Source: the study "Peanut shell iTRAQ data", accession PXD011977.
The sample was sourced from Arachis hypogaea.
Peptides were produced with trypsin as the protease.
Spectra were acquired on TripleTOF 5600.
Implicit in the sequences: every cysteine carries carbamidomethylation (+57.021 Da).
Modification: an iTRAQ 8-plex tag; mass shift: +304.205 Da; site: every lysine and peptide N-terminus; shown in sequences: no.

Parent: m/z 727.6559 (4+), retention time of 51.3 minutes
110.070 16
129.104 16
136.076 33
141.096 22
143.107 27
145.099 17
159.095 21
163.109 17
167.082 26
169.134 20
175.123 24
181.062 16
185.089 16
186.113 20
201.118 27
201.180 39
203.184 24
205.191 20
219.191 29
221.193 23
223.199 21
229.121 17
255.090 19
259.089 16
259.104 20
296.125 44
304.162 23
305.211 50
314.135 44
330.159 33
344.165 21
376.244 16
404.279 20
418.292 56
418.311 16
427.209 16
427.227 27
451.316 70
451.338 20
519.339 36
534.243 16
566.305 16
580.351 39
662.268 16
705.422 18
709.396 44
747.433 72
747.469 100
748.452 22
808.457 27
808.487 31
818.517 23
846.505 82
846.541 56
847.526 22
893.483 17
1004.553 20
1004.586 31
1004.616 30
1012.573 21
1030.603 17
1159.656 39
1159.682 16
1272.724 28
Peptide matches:
* ITLDVPSELVALSNM(ox)PVVEEK [0.99]
Mods: oxidation on M15
Theoretical neutral mass: 2906.6136 Da
Intensity explained: 39%
Cleavages seen: 12 of 20
Residues whose order the peaks leave open: L3-D4, P6-S7, V10-M15, P16-V17
Annotation: cleaved tag 305.21, int. PSE 314.14, int. M(ox)PV 344.17, b1+ 418.29, y1+ 451.32, b2+ 519.34, y2+ 580.35, y3+ 709.40, b4+ 747.47, y4+ 808.49, b5+ 846.51, y6+ 1004.59, b7-H2O+ 1012.57, b7+ 1030.60, b8+ 1159.66, b9+ 1272.72